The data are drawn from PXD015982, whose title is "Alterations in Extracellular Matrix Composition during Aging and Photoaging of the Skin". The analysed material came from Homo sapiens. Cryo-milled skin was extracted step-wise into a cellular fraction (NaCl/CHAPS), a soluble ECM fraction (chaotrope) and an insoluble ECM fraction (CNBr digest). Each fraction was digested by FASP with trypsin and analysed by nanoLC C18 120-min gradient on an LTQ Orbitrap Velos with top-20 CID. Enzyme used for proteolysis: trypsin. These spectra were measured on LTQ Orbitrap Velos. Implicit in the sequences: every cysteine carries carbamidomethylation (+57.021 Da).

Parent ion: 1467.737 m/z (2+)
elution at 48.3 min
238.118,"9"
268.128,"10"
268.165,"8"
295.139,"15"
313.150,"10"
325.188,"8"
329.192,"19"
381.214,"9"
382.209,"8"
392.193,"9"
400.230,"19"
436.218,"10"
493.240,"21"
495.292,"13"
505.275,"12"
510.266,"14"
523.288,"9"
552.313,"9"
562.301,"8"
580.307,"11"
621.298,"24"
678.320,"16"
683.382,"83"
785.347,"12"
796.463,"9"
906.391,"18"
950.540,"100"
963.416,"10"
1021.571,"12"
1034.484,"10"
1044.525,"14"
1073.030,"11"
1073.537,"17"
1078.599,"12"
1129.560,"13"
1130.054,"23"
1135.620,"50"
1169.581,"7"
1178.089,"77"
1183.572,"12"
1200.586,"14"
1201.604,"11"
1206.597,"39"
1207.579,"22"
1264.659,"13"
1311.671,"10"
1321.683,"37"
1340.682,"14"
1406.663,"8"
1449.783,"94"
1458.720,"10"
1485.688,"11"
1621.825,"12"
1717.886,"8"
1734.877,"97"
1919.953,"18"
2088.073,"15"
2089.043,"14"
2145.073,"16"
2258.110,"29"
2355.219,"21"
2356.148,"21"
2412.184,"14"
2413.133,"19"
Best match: GPTGPIGPP[+15.9949]GPAGQP[+15.9949]GDKGEGGAPGLP[+15.9949]GIAGPR
Match confidence: medium, 75%
What each peak is:
mz,ion
238.118,b3-H2O
268.128,GPP[+15.9949] internal
268.165,GPI internal
295.139,b4-H2O
313.150,b4
325.188,GPIG internal
329.192,y3
381.214,IGPP[+15.9949] internal
392.193,b5-H2O
400.230,y4
436.218,PP[+15.9949]GPA internal
493.240,PP[+15.9949]GPAG internal
495.292,a6
505.275,b6-H2O
523.288,b6
552.313,a7
562.301,b7-H2O
580.307,b7
683.382,y7
796.463,y8
950.540,y10
1021.571,y11
1044.525,y23++
1073.030,y24++
1073.537,y24++ isotope
1078.599,y12
1129.560,y25++
1130.054,y25++ isotope
1135.620,y13
1169.581,y26-NH3++
1178.089,y26++
1183.572,b14-NH3
1206.597,y27++
1264.659,y14
1311.671,y29++
1321.683,y15
1449.783,y16
1458.720,p-H2O++
1485.688,b17
1621.825,y18
1734.877,y19
1919.953,y21
2145.073,y24
2258.110,y25
2412.184,y27